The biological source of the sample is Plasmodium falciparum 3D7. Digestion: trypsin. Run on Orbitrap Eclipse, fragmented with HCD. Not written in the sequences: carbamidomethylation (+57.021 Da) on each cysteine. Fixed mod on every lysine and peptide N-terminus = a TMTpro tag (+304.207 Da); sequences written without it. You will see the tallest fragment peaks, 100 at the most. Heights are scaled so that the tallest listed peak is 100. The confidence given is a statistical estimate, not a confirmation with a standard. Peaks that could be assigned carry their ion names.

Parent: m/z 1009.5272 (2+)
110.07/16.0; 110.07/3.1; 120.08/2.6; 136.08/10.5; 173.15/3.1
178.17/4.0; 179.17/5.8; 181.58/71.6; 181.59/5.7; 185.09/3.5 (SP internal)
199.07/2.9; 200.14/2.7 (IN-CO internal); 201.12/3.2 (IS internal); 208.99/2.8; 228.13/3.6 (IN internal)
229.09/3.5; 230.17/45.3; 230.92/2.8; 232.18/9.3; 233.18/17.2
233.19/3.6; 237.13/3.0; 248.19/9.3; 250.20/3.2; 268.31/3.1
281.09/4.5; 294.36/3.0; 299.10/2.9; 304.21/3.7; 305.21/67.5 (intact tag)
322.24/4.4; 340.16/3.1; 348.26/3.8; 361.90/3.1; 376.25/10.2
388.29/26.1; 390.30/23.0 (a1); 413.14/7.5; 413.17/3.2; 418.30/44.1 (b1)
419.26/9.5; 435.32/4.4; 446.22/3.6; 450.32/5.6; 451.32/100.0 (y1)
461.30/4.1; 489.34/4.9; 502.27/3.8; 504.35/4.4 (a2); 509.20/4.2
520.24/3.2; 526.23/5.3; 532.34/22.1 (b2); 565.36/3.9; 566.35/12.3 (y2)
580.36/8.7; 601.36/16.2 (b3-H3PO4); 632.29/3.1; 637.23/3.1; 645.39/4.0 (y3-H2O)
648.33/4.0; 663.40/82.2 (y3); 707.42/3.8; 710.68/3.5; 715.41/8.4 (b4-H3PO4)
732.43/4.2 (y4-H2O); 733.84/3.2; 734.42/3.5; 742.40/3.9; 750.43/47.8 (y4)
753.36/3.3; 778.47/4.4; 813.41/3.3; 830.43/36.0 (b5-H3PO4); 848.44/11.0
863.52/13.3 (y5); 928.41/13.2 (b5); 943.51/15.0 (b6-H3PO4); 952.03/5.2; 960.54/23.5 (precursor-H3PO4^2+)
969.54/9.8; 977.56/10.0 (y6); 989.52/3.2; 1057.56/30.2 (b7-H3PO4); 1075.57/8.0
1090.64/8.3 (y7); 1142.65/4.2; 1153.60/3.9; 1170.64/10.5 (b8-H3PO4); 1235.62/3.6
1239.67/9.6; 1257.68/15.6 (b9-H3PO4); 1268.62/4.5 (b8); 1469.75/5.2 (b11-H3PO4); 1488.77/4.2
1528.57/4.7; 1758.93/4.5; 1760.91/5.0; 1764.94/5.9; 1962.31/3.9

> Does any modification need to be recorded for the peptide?
The answer is yes: phosphorylation on S3.

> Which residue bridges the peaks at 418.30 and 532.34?
Gap 114.04: asparagine (N), residue mass 114.04.

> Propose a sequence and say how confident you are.
LNS(ph)NDINISPDK (0.99)